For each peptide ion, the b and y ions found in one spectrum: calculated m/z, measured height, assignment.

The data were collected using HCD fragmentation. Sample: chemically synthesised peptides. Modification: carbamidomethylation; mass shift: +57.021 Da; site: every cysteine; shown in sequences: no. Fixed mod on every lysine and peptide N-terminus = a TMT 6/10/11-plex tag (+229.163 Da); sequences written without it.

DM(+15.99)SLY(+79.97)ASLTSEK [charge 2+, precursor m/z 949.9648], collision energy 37
    345.197; I=999 <b1>
    376.276; I=999 <y1>
    492.233; I=160 <b2>
    505.318; I=310 <y2>
    579.265; I=140 <b3>
    592.350; I=569 <y3>
    692.349; I=130 <b4>
    693.398; I=509 <y4>
    806.482; I=220 <y5>
    893.514; I=340 <y6>
    935.378; I=60 <b5>
    964.551; I=280 <y7>
    1006.415; I=40 <b6>
    1093.447; I=30 <b7>
    1207.581; I=120 <y8>
    1320.665; I=130 <y9>
    1407.697; I=80 <y10>
    1554.732; I=20 <y11>

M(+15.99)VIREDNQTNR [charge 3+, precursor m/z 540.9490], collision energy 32
    175.119; I=422 <y1>
    289.162; I=72 <y2>
    373.233; I=62 <b4(2+)>
    377.206; I=82 <b1>
    390.210; I=134 <y3>
    476.274; I=196 <b2>
    495.268; I=443 <b6(2+)>
    518.268; I=155 <y4>
    552.289; I=93 <b7(2+)>
    573.286; I=72 <y9(2+)>
    589.358; I=113 <b3>
    616.319; I=155 <b8(2+)>
    622.821; I=288 <y10(2+)>
    632.311; I=999 <y5>
    666.843; I=113 <b9(2+)>
    723.864; I=247 <b10(2+)>
    747.338; I=144 <y6>
    876.381; I=175 <y7>

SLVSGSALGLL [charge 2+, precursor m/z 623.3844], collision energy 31
    132.102; I=60 <y1>
    245.186; I=170 <y2>
    302.207; I=50 <y3>
    415.292; I=30 <y4>
    430.286; I=60 <b2>
    529.355; I=240 <b3>
    616.387; I=70 <b4>
    673.408; I=80 <b5>
    760.440; I=220 <b6>
    831.477; I=899 <b7>
    944.561; I=300 <b8>
    1001.583; I=999 <b9>
    1114.667; I=40 <b10>

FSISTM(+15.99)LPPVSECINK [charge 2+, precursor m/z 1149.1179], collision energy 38
    376.276; I=539 <y1>
    377.239; I=420 <b1>
    464.271; I=779 <b2>
    490.319; I=460 <y2>
    577.355; I=500 <b3>
    588.318; I=40 <y8(2+)>
    603.403; I=160 <y3>
    636.845; I=280 <y9(2+)>
    664.387; I=410 <b4>
    763.433; I=310 <y4>
    765.434; I=589 <b5>
    892.476; I=140 <y5>
    912.470; I=380 <b6>
    979.508; I=330 <y6>
    1025.554; I=250 <b7>
    1078.576; I=80 <y7>
    1175.629; I=280 <y8>
    1272.682; I=999 <y9>
    1385.766; I=90 <y10>

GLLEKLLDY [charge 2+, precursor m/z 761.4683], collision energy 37
    287.192; I=80 <b1>
    400.276; I=120 <b2>
    500.334; I=210 <b5(2+)>
    513.360; I=100 <b3>
    556.876; I=320 <b6(2+)>
    613.418; I=260 <b7(2+)>
    642.402; I=160 <b4>
    670.931; I=999 <b8(2+)>
    880.534; I=90 <y5>
    1009.577; I=60 <y6>
    1112.744; I=20 <b6>
    1122.661; I=60 <y7>
    1235.745; I=20 <y8>

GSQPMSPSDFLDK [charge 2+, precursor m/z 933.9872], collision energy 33
    287.192; I=105 <b1>
    374.224; I=210 <b2>
    376.276; I=999 <y1>
    491.303; I=158 <y2>
    502.282; I=736 <b3>
    604.387; I=105 <y3>
    730.376; I=158 <b5>
    751.455; I=263 <y4>
    817.408; I=210 <b6>
    1050.567; I=210 <y7>
    1116.519; I=158 <b9>
    1137.599; I=53 <y8>
    1365.692; I=158 <y10>
    1491.699; I=53 <b12>

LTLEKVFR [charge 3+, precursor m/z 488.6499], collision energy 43
    175.119; I=929 <y1>
    322.187; I=150 <y2>
    343.254; I=350 <b1>
    389.760; I=250 <y4(2+)>
    421.256; I=90 <y3>
    444.302; I=410 <b2>
    454.282; I=40 <y5(2+)>
    510.824; I=100 <y6(2+)>
    522.347; I=999 <b5(2+)>
    557.386; I=280 <b3>
    561.348; I=310 <y7(2+)>
    571.881; I=270 <b6(2+)>
    645.415; I=210 <b7(2+)>
    686.429; I=260 <b4>
    778.514; I=30 <y4>
    907.556; I=40 <y5>
    1020.640; I=40 <y6>
    1121.688; I=50 <y7>

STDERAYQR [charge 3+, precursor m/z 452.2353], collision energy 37
    175.119; I=350 <y1>
    303.178; I=70 <y2>
    317.202; I=60 <b1>
    347.193; I=190 <y5(2+)>
    409.714; I=70 <b5(2+)>
    411.714; I=999 <y6(2+)>
    418.250; I=110 <b2>
    445.232; I=30 <b6(2+)>
    466.241; I=140 <y3>
    526.764; I=70 <b7(2+)>
    533.277; I=889 <b3>
    537.278; I=390 <y4>
    590.793; I=70 <b8(2+)>
    662.319; I=70 <b4>

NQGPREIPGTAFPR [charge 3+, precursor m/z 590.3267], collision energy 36
    175.119; I=250 <y1>
    210.124; I=20 <y3(2+)>
    272.172; I=150 <y2>
    344.213; I=100 <b1>
    373.203; I=160 <y7(2+)>
    391.727; I=200 <b5(2+)>
    419.240; I=50 <y3>
    456.248; I=260 <b6(2+)>
    472.272; I=130 <b2>
    490.277; I=80 <y4>
    512.790; I=180 <b7(2+)>
    529.293; I=230 <b3>
    561.317; I=20 <b8(2+)>
    589.828; I=160 <b9(2+)>
    591.325; I=60 <y5>
    620.844; I=50 <y11(2+)>
    626.346; I=150 <b4>
    640.351; I=410 <b10(2+)>
    648.346; I=180 <y6>
    649.354; I=130 <y12(2+)>
    675.870; I=739 <b11(2+)>
    713.383; I=80 <y13(2+)>
    745.399; I=999 <y7>
    749.404; I=390 <b12(2+)>
    797.931; I=100 <b13(2+)>
    858.483; I=170 <y8>
    911.490; I=20 <b6>
    987.526; I=140 <y9>
    1024.574; I=40 <b7>
    1279.696; I=20 <b10>
    1350.733; I=60 <b11>
    1497.801; I=10 <b12>